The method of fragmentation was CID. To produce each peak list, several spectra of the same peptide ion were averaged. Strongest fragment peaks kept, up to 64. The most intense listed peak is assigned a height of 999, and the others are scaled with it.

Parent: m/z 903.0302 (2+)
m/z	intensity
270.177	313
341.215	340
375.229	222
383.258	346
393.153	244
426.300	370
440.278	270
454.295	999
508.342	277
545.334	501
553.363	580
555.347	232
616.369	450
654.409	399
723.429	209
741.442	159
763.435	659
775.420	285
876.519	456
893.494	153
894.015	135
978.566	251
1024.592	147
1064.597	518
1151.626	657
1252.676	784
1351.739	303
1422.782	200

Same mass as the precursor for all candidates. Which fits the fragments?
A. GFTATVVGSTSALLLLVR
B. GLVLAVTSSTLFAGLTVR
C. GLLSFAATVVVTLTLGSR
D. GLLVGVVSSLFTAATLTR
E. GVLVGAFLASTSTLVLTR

B, which is GLVLAVTSSTLFAGLTVR.

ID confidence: almost certain, 99%
Annotation: y3 +TVR (375.229), y5 +GL (545.334), y6 +A (616.369), y7 +F (763.435), y8 +L (876.519), y10 +ST (1064.597), y11 +S (1151.626), y12 +T (1252.676), y13 +V (1351.739), y14 +A (1422.782), b3 +GLV (270.177), b4 +L (383.258), b5 +A (454.295), b6 +V (553.363), b7 +T (654.409), b8 +S (741.442), b8-H2O (723.429), b11-H2O (1024.592), a5 (426.300), parent-H2O^2 (894.015)